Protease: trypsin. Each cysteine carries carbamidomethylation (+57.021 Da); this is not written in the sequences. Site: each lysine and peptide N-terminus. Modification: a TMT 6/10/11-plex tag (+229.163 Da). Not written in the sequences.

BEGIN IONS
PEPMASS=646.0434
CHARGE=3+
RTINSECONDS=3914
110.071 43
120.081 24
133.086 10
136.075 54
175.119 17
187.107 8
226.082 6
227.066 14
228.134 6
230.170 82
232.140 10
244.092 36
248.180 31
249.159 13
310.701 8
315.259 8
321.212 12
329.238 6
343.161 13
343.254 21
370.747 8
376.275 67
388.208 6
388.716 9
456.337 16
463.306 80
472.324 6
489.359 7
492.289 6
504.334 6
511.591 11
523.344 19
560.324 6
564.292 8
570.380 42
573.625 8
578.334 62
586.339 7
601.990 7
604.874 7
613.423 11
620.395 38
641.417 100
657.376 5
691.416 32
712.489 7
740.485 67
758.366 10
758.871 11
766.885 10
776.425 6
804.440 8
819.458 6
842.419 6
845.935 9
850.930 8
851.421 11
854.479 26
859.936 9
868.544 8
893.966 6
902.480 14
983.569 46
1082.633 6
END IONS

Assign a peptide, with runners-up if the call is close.
LINAVQDVYLDSK - 99%

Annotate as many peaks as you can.
136.075 -> imm. Y, 228.134 -> int(IN), 230.170 -> whole tag, 244.092 -> int(QD), 315.259 -> a1, 343.161 -> int(VQD), 343.254 -> b1, 376.275 -> y1, 456.337 -> b2, 463.306 -> y2, 560.324 -> y3-H2O, 570.380 -> b3, 578.334 -> y3, 613.423 -> a4, 641.417 -> b4, 691.416 -> y4, 712.489 -> a5, 740.485 -> b5, 854.479 -> y5, 868.544 -> b6, 983.569 -> b7, 1082.633 -> b8